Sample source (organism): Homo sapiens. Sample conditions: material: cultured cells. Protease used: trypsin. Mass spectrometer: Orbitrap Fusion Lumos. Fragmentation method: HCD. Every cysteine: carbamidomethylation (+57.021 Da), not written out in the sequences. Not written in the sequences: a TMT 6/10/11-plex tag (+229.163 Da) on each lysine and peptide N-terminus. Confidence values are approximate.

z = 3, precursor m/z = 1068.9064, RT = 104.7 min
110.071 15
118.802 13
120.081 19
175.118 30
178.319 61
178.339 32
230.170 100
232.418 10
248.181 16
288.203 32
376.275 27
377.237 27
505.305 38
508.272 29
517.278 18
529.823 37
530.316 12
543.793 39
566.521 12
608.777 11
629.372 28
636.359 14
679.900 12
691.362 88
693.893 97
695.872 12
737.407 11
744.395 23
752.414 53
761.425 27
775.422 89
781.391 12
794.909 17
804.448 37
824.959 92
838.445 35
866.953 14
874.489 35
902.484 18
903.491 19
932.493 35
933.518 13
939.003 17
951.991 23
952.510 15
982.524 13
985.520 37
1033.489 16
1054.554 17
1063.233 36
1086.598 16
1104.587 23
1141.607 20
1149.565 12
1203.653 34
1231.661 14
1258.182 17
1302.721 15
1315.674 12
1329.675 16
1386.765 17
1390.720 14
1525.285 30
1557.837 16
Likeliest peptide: FQADLQTAVVVANDIKCEAQQELR
Estimated probability: 0.99
Modified residues: only the fixed ones | Molecular formula: C133[13C]8H232N36[15N]2O44S | Calculated mass: 3203.7014 Da | Share of listed intensity explained: 39% | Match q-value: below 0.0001 | Protein: Cytospin-B (SPECC1, Q5M775) | Position in protein: 724-747 | Neutral mass: 3203.697 Da | Stretches of unproven order: A3-D4, V11-A12, N13-D14, C17-E18, A19-E22
Annotated peaks:
* 120.081 = immonium F
* 175.118 = y(1)
* 230.170 = whole tag
* 288.203 = y(2)
* 377.237 = b(1)
* 505.305 = b(2)
* 691.362 = b(4)
* 695.872 = y(9)^2
* 744.395 = y(6)
* 752.414 = y(10)^2
* 804.448 = b(5)
* 866.953 = y(12)^2
* 932.493 = b(6)
* 951.991 = y(14)^2
* 1033.489 = y(8)
* 1063.233 = parent-NH3^3
* 1086.598 = y(17)^2
* 1104.587 = b(8)
* 1203.653 = b(9)
* 1258.182 = b(19)-NH3^2
* 1302.721 = b(10)
* 1390.720 = y(9)
Probable second peptide in the scan: IKWGDAGAEYVVESTGVFTTMEK, 3+, precursor 1069.24. Ions: y(1) 376.275, y(3) 636.359, y(4) 737.407, y(6) 985.520, y(8) 1141.607